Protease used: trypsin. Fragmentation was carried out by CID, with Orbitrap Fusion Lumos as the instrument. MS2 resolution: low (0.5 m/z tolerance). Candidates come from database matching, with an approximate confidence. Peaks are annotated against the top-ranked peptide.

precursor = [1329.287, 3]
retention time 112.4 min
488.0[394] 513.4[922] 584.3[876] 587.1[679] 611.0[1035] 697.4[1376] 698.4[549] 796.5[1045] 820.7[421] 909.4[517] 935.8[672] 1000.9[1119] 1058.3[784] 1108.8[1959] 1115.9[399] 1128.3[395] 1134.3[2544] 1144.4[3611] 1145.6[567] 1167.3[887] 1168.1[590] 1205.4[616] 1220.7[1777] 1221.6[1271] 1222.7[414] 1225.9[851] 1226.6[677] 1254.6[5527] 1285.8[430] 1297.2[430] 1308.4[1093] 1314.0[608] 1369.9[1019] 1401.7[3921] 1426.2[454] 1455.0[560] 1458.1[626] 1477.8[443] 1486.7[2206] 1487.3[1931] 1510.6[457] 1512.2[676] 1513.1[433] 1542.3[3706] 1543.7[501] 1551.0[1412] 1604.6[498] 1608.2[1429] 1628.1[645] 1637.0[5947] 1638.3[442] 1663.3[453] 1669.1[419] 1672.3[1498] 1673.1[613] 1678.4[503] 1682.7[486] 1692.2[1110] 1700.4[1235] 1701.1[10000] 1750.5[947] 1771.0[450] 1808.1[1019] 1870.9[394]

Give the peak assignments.
y2 +HK(+229.16) at 513.4 | y3 +A at 584.3 | y4 +L at 697.4 | y5 +V at 796.5 | y6 +I at 909.4 | y9 +PLT at 1220.7 | y9²⁺ at 611.0 | y14 at 1870.9 | y15²⁺ +E at 1000.9 | y17²⁺ +TD at 1108.8 | y18²⁺ +A at 1144.4 | y19²⁺ +Y at 1225.9 | y20²⁺ +G at 1254.6 | y24²⁺ at 1486.7 | y26²⁺ +DQ at 1608.2 | y29²⁺ +GAG at 1700.4 | y31³⁺ +DV at 1205.4 | b4 at 488.0 | b5 +V at 587.1 | b16-NH3 at 1682.7 | b12-H2O or y30³⁺ at 1167.3 | y4 iso1 at 698.4 | y9 iso1 at 1221.6

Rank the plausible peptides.
NEEDVGAGDQGLM(+15.99)FGYATDETEEC(+57.02)MPLTIVLAHK(+229.16)
Probability correct: 99%

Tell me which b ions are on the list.
b4 and b5.

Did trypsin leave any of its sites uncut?
None were missed.

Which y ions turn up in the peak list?
y2, y3, y4, y5, y6, y9, y14, y15, y17, y18, y19, y20, y24, y26, y29 and y31.

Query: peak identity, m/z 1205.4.
m/z: 1205.4 | Ion: y31³⁺ | Description: the last 31 residues (DVGAGDQGLMFGYATDETEECMPLTIVLAHK), charge 3+